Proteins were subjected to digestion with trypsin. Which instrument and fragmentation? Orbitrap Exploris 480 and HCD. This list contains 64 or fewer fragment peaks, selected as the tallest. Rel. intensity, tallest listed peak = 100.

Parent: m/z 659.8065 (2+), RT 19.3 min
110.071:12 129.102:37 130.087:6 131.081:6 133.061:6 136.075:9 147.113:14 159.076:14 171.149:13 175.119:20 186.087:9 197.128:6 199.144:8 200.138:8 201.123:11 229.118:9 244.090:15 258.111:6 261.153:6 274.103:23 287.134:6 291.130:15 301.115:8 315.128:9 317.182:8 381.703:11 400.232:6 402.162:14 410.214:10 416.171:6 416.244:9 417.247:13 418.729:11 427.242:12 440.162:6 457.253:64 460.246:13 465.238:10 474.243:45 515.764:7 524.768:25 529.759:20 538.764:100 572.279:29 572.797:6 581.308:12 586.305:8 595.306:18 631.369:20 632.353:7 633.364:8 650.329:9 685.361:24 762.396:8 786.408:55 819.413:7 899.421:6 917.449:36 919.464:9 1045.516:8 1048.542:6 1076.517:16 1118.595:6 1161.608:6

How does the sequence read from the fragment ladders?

The precursor's neutral mass is 1317.598 Da, given m/z 659.8065 and charge 2+.

The y ladder begins at 19.018 (water plus a proton) and is read from the C-terminus:
y1 175.119: +156.101 = R
y3 400.232: +225.113 = a mass that would fit P + Q
y4 457.253: +57.021 = G
y5 572.279: +115.026 = D
y6 685.361: +113.082 = L/I
y7 786.408: +101.047 = T
y8 917.449: +131.041 = M
y9 1045.516: +128.067 = Q
Remainder from the last y ion to MH+: 273.09 = unidentified residues

The b ions, taken from the N-terminus, build up from a proton (1.007):
b2 159.076: +158.069 = a mass that would fit A + S, or G + T
b3 274.103: +115.027 = D
b4 402.162: +128.059 = Q

That gives <gap 158.069>DQMTLDG<gap 225.113>R; these steps do not settle the rest. L stands for leucine or isoleucine, which have the same mass.

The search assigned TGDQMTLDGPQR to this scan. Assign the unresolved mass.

158.069 Da is TG, whose residues add up to 158.069.
225.113 Da is PQ, whose residues add up to 225.111.
Its calculated mass is 1317.598 Da, and the precursor gives 1317.598.

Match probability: 99%
Marked peaks: 457.25 [y4] | 786.41 [y7] | 917.45 [y8] | 572.28 [y5] | 685.36 [y6] | 274.10 [b3] | 175.12 [y1] | 159.08 [b2] | 402.16 [b4] | 301.12 [internal-GDQ] | 1045.52 [y9] | 131.08 [a2] | 400.23 [y3]